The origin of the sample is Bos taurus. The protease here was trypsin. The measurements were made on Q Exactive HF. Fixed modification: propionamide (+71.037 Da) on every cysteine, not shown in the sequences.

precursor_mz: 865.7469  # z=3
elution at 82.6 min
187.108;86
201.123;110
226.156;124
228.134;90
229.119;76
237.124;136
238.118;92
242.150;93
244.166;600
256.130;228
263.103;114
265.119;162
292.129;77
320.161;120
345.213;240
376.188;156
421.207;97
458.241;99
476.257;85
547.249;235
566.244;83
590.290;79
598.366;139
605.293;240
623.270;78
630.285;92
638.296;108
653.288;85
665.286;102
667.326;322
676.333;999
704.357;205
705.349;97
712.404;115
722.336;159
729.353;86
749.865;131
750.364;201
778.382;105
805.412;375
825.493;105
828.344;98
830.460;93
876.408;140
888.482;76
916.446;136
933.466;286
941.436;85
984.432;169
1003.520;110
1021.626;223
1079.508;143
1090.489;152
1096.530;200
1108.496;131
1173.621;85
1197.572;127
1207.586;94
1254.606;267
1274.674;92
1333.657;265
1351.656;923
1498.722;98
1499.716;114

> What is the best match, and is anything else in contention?
GVYTSDVFDLFPGTYQTVEMTPK [99%]

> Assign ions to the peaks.
y2 (244.166); y3 (345.213); y4 (476.257); y5 (605.293); y6 (704.357); y7 (805.412); y8 (933.466); y9 (1096.530); y10 (1197.572); y11 (1254.606); y12 (1351.656); y12^2 (676.333); y13 (1498.722); y13^2 (749.865); b3 (320.161); b4 (421.207); b6 (623.270); b7 (722.336); b9 (984.432); b14 (1499.716); y2-H2O (226.156); y4-H2O (458.241); y8-NH3 (916.446); y10-H2O^2 (590.290); y12-H2O (1333.657); y12-H2O^2 (667.326); b10-H2O (1079.508); int(TV) (201.123); int(DL) (229.119); int(YT-CO) (237.124); int(PGT-H2O) (238.118); int(PGT) (256.130); int(FD) (263.103); int(YT) (265.119); int(YQ) (292.129); int(FDL) (376.188); int(PGTYQ) (547.249); y13^2 M+1 (750.364)

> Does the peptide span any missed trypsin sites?
Zero.

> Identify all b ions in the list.
b3, b4, b6, b7, b9 and b14.

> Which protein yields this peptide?
ferroxidase (CP, A0AAA9T0U0), residues 999 to 1021.

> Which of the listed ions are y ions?
y2, y3, y4, y5, y6, y7, y8, y9, y10, y11, y12 and y13.